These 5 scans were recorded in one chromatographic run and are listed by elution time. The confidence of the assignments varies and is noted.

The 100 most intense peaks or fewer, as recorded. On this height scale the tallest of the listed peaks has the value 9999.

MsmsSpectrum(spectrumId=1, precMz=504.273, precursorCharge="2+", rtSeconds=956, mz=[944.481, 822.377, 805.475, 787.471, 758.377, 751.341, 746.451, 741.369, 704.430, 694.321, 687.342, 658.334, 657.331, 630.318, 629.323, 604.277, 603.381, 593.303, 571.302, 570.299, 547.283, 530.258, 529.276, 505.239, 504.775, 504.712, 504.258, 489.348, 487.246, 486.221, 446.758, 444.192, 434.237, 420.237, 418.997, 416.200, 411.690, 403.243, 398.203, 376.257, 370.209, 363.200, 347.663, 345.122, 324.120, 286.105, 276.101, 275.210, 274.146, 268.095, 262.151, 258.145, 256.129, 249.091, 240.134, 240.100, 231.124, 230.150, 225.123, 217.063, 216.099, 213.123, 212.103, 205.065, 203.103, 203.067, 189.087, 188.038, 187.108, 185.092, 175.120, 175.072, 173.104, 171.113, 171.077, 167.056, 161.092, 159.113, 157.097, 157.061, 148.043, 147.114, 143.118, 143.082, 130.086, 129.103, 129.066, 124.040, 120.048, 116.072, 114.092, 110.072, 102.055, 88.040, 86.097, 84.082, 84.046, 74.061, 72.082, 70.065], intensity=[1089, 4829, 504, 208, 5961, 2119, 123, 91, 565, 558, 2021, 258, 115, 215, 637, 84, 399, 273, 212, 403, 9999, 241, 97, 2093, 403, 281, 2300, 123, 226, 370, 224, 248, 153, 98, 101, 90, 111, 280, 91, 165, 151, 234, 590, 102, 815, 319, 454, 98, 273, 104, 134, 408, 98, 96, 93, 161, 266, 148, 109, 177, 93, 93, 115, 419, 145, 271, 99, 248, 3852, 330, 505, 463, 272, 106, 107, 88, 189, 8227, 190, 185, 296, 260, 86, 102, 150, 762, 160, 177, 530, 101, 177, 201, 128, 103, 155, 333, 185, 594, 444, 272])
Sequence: DSTTNITKK
Match probability: 90%
Share of listed intensity explained: 9%
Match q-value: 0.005
Neutral mass: 1006.531 Da
Stretches of unproven order: none
Fragment matches: [(129.103, "y1-H2O"), (74.061, "immonium T"), (704.430, "y6"), (805.475, "y7"), (175.072, "a2"), (603.381, "y5"), (84.082, "immonium K-NH3"), (286.105, "b3-H2O"), (403.243, "y7++"), (203.067, "b2"), (147.114, "y1"), (446.758, "y8++"), (787.471, "y7-H2O"), (376.257, "y3"), (86.097, "immonium L/I"), (130.086, "y1-NH3"), (489.348, "y4"), (88.040, "a1"), (275.210, "y2")]

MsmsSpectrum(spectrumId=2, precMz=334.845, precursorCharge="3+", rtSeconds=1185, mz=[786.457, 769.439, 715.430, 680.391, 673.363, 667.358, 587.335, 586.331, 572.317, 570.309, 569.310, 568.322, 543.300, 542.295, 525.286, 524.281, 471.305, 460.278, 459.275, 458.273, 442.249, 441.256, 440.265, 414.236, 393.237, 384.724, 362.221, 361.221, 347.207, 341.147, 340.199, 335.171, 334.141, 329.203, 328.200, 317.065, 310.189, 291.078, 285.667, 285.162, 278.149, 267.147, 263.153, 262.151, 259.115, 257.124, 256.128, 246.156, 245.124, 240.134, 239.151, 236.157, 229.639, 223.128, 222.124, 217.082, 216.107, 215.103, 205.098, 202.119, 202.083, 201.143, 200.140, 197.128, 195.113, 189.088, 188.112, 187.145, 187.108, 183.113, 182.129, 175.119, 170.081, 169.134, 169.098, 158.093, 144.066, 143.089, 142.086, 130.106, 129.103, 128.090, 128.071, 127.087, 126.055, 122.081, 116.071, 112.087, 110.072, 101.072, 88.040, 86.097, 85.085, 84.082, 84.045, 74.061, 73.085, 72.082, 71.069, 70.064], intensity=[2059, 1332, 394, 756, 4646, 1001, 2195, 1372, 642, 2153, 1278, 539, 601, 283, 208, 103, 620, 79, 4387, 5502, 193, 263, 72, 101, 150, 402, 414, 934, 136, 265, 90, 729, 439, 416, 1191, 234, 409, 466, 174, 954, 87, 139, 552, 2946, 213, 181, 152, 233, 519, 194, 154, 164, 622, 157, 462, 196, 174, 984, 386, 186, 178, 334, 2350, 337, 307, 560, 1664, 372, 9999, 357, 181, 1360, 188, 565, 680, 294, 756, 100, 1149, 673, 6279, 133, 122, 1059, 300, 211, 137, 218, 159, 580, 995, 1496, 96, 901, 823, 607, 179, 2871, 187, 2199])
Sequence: unknown
Neutral mass: 1001.513 Da

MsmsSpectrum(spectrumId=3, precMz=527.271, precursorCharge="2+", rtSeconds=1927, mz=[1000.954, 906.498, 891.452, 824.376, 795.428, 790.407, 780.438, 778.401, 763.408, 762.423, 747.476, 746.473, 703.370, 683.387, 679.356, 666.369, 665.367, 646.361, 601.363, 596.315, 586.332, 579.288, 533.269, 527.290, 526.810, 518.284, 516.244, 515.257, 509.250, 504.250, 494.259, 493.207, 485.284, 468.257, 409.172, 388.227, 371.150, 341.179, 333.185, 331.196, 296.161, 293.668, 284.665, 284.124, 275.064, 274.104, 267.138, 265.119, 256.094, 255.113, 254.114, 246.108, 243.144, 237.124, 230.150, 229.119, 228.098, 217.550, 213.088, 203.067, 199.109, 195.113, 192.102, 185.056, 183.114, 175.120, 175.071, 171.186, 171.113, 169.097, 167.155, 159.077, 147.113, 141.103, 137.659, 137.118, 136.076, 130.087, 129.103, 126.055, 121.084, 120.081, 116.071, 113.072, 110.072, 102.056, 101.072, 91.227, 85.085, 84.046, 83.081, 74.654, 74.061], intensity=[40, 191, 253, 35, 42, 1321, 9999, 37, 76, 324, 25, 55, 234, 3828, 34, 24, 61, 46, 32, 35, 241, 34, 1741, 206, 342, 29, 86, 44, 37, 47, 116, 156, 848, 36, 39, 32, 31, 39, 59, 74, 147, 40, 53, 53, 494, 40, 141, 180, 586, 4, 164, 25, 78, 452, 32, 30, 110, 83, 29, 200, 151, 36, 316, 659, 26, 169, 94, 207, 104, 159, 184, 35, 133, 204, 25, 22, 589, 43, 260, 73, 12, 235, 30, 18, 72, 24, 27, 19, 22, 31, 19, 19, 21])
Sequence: DSAPPTPVNR
Match probability: 98%
Share of listed intensity explained: 65%
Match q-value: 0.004
Neutral mass: 1052.527 Da
Stretches of unproven order: D1-S2, V8-N9
Fragment matches: [(780.438, "y7"), (683.387, "y6"), (485.284, "y4"), (185.056, "b2-H2O"), (256.094, "b3-H2O"), (762.423, "y7-H2O"), (586.332, "y5"), (141.103, "internal-AP-CO"), (203.067, "b2"), (175.120, "y1"), (169.097, "internal-AP"), (199.109, "internal-PT"), (296.161, "internal-PPT"), (171.113, "internal-PT-CO"), (175.071, "a2"), (763.408, "y7-NH3"), (284.665, "y5-H2O++"), (274.104, "b3"), (293.668, "y5++"), (195.113, "internal-PP"), (468.257, "y4-NH3"), (159.077, "internal-SA"), (388.227, "y3"), (246.108, "a3"), (74.061, "immonium T")]
Probable second peptide in the scan: YTSGIPSSSR [z=2] - b2 265.119, b4 409.172, y5 533.269, y7 703.370, y8 790.407, y9 891.452

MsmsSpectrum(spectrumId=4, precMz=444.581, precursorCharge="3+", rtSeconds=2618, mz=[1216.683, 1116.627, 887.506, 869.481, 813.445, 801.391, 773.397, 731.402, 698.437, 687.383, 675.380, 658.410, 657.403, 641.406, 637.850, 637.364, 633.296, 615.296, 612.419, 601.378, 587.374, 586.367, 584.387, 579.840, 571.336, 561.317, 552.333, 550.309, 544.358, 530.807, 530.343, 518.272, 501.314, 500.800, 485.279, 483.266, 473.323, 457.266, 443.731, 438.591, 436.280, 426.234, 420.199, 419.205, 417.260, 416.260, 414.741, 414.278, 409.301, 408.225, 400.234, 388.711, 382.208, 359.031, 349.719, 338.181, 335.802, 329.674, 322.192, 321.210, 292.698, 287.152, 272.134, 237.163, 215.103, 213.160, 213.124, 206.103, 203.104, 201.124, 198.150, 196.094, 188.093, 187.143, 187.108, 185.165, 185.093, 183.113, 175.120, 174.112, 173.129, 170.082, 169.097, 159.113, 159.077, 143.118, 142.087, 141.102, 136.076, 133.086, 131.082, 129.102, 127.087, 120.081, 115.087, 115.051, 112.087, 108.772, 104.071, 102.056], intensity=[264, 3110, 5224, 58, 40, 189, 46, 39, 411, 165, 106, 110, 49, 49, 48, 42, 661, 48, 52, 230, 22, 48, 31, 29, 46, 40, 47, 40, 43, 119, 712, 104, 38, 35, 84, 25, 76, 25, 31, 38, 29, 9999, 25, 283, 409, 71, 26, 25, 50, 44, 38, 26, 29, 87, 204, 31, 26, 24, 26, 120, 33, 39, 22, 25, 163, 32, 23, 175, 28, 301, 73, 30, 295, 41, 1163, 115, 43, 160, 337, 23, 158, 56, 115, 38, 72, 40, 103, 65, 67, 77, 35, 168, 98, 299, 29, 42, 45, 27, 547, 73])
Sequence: no confident match
Neutral mass: 1330.721 Da

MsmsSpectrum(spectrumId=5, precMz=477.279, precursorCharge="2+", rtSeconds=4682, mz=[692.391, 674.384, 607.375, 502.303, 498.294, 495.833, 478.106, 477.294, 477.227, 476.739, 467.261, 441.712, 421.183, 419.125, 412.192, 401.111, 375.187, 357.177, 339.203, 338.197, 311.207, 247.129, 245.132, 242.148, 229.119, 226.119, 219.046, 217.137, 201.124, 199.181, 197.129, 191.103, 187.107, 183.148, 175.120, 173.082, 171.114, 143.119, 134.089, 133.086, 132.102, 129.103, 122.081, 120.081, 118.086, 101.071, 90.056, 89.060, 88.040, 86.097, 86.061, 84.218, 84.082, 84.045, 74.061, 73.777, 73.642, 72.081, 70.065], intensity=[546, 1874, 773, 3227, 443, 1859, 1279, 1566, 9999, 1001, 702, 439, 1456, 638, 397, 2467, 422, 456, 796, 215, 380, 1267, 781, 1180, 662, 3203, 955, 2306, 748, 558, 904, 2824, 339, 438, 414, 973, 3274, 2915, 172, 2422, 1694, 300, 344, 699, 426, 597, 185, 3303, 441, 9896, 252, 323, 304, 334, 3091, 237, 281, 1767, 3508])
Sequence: no reliable match
Neutral mass: 952.543 Da

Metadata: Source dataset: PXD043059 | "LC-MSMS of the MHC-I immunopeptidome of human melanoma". Origin (species): Homo sapiens. Enzyme field: none; sample not digested. Recorded on orbitrap.